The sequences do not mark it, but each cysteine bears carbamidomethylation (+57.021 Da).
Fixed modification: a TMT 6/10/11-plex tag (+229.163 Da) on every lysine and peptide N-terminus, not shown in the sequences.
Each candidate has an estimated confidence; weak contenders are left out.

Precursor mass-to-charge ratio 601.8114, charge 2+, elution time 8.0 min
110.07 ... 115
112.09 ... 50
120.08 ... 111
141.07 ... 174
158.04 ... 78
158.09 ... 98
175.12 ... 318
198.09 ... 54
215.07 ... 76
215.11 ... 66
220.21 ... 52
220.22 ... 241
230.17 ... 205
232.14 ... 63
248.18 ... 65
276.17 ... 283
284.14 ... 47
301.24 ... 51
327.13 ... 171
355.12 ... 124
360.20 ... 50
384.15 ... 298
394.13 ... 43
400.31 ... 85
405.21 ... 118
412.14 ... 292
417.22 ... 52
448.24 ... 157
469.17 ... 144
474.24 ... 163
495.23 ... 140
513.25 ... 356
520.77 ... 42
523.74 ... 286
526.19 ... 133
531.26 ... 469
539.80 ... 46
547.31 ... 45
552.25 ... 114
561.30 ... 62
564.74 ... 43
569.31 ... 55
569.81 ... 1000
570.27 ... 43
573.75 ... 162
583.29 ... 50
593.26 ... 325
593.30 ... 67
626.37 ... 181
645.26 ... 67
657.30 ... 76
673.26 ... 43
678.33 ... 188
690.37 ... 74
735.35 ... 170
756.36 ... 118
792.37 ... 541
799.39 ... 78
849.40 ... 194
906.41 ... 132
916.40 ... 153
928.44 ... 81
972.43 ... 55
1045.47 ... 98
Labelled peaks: 110.07 imm H, 112.09 imm R-NH3, 158.09 y1-NH3, 175.12 y1, 215.11 y2-NH3, 230.17 intact tag, 232.14 y2, 301.24 a1, 400.31 a2, 405.21 b5-H2O^2, 513.25 y5, 569.81 precursor-CH4SO^2, 593.30 precursor-NH3^2, 626.37 b4-CH4SO, 690.37 b4
Putative IDs:
1) VVM[Oxidation]DHGSGR, probability 0.90
Mods: oxidation on M3; Molecular formula: C46[13C]4H84N15[15N]O16S; Calculated mass: 1201.6076 Da; Precursor error: +0.5 ppm; Cleavages seen: 3 of 8; Precursor neutral mass: 1201.608 Da; Order taken from the database: V1-D4, H5-S7

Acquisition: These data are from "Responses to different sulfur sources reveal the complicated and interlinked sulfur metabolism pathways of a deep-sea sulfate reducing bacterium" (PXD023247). The sample under study is from Oceanidesulfovibrio marinus. The sample: run type: fraction series; strain: CS1; material: cells. The digestion used trypsin. Fragmentation by HCD; spectra measured on Q Exactive Plus.